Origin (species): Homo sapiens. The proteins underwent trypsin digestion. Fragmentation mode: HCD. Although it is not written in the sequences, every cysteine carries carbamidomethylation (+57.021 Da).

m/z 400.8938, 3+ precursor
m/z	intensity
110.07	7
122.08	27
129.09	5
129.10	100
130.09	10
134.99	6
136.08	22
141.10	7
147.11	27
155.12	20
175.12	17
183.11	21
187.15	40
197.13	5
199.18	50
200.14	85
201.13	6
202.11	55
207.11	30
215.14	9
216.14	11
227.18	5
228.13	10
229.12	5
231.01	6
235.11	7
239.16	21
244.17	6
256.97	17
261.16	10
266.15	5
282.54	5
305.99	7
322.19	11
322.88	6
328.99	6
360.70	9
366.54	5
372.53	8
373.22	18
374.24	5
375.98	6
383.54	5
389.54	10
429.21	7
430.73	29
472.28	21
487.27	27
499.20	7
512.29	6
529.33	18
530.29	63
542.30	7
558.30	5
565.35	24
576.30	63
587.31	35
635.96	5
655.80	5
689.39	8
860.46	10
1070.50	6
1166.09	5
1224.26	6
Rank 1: (carb)-AILNGIDSINK - 80%; else NILDSKPTANK - 20%
Assigned peaks for the leading candidate:
ion	m/z
y1 +K	147.11
y2 +N	261.16
y3 +I	374.24
y5 +DS	576.30
y6 +I	689.39
y8^2 +NG	430.73
y9^2 +L	487.27
b2 +(carb)-AI	228.13
b5 +LNG	512.29
y1-18	129.10
y1-17	130.09
a2	200.14